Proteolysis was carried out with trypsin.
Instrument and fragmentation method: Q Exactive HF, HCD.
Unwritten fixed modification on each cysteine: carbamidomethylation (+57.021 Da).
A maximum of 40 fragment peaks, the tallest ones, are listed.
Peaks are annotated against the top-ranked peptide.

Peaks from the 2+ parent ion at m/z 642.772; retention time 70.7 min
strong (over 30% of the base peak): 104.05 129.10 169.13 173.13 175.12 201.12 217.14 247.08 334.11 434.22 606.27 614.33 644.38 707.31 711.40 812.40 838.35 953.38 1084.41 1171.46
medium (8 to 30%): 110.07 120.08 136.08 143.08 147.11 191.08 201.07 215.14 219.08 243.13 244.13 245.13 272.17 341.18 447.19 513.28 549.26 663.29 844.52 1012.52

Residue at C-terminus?
Arginine (R).

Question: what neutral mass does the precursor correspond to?
1283.529 Da, from (m/z − 1.00728) × 2.

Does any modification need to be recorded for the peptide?
The answer is no.

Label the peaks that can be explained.
immonium M at 104.05, a2 at 173.13, y1 at 175.12, int. SM-CO at 191.08, int. SM-H2O at 201.07, b2 at 201.12, int. SM at 219.08, int. MD at 247.08, int. SMD at 334.11, y3 at 434.22, b4 at 447.19, y5 at 606.27, y6 at 707.31, y7 at 838.35, y8 at 953.38, y9 at 1084.41, y10 at 1171.46

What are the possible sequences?
  ISMDMTGDMQR 99%

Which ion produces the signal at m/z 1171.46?
At m/z 1171.46: y10, corresponding to the last 10 residues (SMDMTGDMQR), charge 1+.